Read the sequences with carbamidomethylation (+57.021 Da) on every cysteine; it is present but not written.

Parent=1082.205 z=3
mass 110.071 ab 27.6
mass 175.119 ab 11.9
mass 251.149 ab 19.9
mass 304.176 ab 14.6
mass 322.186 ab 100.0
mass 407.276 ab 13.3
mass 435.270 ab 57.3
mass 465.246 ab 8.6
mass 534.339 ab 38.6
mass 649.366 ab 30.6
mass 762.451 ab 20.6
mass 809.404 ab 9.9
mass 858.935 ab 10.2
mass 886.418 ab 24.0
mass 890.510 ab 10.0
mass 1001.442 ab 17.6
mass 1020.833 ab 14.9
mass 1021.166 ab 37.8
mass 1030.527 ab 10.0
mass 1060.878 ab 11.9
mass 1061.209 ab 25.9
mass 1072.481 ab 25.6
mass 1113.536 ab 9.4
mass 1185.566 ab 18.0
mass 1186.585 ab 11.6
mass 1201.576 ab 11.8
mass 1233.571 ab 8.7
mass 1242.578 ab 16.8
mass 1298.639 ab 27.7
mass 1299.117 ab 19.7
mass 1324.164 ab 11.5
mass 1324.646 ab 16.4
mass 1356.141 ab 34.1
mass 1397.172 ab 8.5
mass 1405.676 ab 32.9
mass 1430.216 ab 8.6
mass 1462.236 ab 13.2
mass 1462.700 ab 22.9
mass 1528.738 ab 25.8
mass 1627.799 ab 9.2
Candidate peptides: {"ALHLVDIQEAM(ox)ATAHVTEILADIQSHMDR": 0.99}
Modified residues: oxidation on M11 | Elemental formula: C138H226N40O46S2 | Matched intensity: 84% | Backbone bonds with an ion: 16 of 28 | Organism: Homo sapiens | Observed mass: 3243.593 Da
Interpreted peaks:
mass 110.071 ab 27.6 ann imm H
mass 175.119 ab 11.9 ann y1
mass 251.149 ab 19.9 ann internal LH
mass 304.176 ab 14.6 ann b3-H2O
mass 322.186 ab 100.0 ann b3
mass 407.276 ab 13.3 ann a4
mass 435.270 ab 57.3 ann b4
mass 465.246 ab 8.6 ann internal HLVD
mass 534.339 ab 38.6 ann b5
mass 649.366 ab 30.6 ann b6
mass 762.451 ab 20.6 ann b7
mass 809.404 ab 9.9 ann b15++
mass 858.935 ab 10.2 ann b16++
mass 886.418 ab 24.0 ann y7
mass 890.510 ab 10.0 ann b8
mass 1001.442 ab 17.6 ann y8
mass 1020.833 ab 14.9 ann y27+++
mass 1021.166 ab 37.8 ann y27+++ 13C
mass 1030.527 ab 10.0 ann b19++
mass 1060.878 ab 11.9 ann parent-CH4SO+++
mass 1061.209 ab 25.9 ann parent-CH4SO+++ 13C
mass 1072.481 ab 25.6 ann y9
mass 1113.536 ab 9.4 ann y20++
mass 1185.566 ab 18.0 ann y10
mass 1186.585 ab 11.6 ann n/a
mass 1201.576 ab 11.8 ann n/a
mass 1233.571 ab 8.7 ann y22-NH3++
mass 1242.578 ab 16.8 ann n/a
mass 1298.639 ab 27.7 ann y11
mass 1299.117 ab 19.7 ann n/a
mass 1324.164 ab 11.5 ann n/a
mass 1324.646 ab 16.4 ann n/a
mass 1356.141 ab 34.1 ann y24++
mass 1397.172 ab 8.5 ann y25-NH3++
mass 1405.676 ab 32.9 ann y25++
mass 1430.216 ab 8.6 ann n/a
mass 1462.236 ab 13.2 ann n/a
mass 1462.700 ab 22.9 ann n/a
mass 1528.738 ab 25.8 ann y13
mass 1627.799 ab 9.2 ann y14

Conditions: Sample organism: Homo sapiens. Digestion of the proteins employed trypsin. How were the ions fragmented? By HCD.